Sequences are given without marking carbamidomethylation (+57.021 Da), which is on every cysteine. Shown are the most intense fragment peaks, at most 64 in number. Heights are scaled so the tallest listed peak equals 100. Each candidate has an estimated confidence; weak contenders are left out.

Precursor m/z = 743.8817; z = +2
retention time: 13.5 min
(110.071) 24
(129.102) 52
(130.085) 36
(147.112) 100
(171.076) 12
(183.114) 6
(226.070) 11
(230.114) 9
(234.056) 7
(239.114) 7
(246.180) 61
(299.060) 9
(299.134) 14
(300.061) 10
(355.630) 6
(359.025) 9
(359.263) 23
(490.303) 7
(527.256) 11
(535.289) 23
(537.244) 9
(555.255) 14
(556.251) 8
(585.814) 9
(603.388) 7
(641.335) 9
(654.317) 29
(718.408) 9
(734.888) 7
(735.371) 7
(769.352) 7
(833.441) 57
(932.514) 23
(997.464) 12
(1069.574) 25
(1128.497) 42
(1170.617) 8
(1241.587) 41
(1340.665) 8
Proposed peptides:
#1 STQTHVN(deam)DLMLVK (confident)
Calculated mass: 1485.7497 Da
Error: -0.6 ppm
Intensity explained: 91%
Backbone bonds with an ion: 10 of 12
Protein: Kallikrein-7 (KLK7, P49862)
Measured neutral mass: 1485.749 Da
Order not shown by the fragments: S1-Q3
Fragment ions:
(110.071) 24 = imm(H)
(129.102) 52 = y1-H2O
(130.085) 36 = y1-NH3
(147.112) 100 = y1
(171.076) 12 = b2-H2O
(183.114) 6 = unassigned
(226.070) 11 = unassigned
(230.114) 9 = int. TQ
(234.056) 7 = unassigned
(239.114) 7 = int. TH
(246.180) 61 = y2
(299.060) 9 = unassigned
(299.134) 14 = b3-H2O
(300.061) 10 = unassigned
(355.630) 6 = unassigned
(359.025) 9 = unassigned
(359.263) 23 = y3
(490.303) 7 = y4
(527.256) 11 = a5
(535.289) 23 = y9^2+
(537.244) 9 = b5-H2O
(555.255) 14 = b5
(556.251) 8 = unassigned
(585.814) 9 = y10^2+
(603.388) 7 = y5
(641.335) 9 = y11-NH3^2+
(654.317) 29 = b6
(718.408) 9 = y6
(734.888) 7 = precursor-H2O^2+
(735.371) 7 = precursor-NH3^2+
(769.352) 7 = b7
(833.441) 57 = y7
(932.514) 23 = y8
(997.464) 12 = b9
(1069.574) 25 = y9
(1128.497) 42 = b10
(1170.617) 8 = y10
(1241.587) 41 = b11
(1340.665) 8 = b12

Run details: Taxon: Homo sapiens. Fragmentation: HCD.